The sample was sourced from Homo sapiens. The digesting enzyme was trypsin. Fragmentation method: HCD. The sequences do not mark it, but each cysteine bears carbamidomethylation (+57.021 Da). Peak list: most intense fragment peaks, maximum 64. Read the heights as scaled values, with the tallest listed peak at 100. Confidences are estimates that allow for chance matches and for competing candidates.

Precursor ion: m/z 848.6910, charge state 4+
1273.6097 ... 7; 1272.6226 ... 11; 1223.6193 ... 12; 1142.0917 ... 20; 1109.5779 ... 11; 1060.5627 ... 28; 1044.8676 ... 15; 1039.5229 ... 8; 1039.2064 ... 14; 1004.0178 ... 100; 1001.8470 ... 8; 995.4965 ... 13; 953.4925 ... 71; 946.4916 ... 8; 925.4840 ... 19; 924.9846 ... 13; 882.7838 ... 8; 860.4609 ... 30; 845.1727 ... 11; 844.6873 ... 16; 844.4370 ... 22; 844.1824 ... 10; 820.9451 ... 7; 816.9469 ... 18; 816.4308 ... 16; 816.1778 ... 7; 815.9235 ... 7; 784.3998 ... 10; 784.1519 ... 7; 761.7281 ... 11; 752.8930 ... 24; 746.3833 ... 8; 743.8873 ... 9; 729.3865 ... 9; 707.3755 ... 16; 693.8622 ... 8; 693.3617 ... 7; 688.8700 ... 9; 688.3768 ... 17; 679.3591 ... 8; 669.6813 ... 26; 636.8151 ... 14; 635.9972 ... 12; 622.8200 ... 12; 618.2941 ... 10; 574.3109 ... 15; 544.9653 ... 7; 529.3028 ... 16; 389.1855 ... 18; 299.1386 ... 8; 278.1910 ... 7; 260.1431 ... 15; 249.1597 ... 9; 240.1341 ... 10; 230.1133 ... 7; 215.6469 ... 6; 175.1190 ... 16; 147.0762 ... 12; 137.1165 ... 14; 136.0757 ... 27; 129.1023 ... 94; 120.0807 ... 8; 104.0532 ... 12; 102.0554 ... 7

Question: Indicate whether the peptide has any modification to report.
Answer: No modifications to list.

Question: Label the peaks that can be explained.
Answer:
| m/z | ion |
|---|---|
| 175.1190 | y1 +R |
| 215.6469 | y3++ +RV |
| 688.3768 | y12++ |
| 752.8930 | y13++ +E |
| 816.9469 | y14++ +K |
| 544.9653 | y14+++ |
| 860.4609 | y15++ +S |
| 924.9846 | y16++ +E |
| 953.4925 | y17++ +G |
| 635.9972 | y17+++ |
| 1004.0178 | y18++ +T |
| 669.6813 | y18+++ |
| 1060.5627 | y19++ +I |
| 707.3755 | y19+++ |
| 1142.0917 | y20++ +Y |
| 761.7281 | y20+++ |
| 1223.6193 | y21++ +Y |
| 882.7838 | y23+++ +SI |
| 925.4840 | y24+++ +K |
| 1001.8470 | y26+++ +TQ |
| 1044.8676 | y27+++ +E |
| 815.9235 | y28++++ +K |
| 260.1431 | b2 +MK |
| 389.1855 | b3 +E |
| 618.2941 | b5 +TQ |
| 746.3833 | b6 +K |
| 946.4916 | b8 +SI |
| 1109.5779 | b9 +Y |
| 1272.6226 | b10 +Y |
| 636.8151 | b10++ |
| 693.3617 | b11++ +I |
| 743.8873 | b12++ +T |
| 679.3591 | y12-H2O++ |
| 995.4965 | y18-NH3++ |
| 844.1824 | prec-H2O++++ |
| 844.4370 | prec-NH3++++ |
| 230.1133 | int(TQ) |
| 102.0554 | imm(E) |
| 104.0532 | imm(M) |
| 120.0807 | imm(F) |
| 136.0757 | imm(Y) |
| 693.8622 | b11++ isotope |
| 816.1778 | y28++++ isotope |
| 816.4308 | y28++++ 2nd isotope |
| 844.6873 | prec-NH3++++ isotope |

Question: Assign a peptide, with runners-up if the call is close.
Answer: MKETQKSIYYITGESKEQVANSAFVERVR
Confidence: near certain, 99%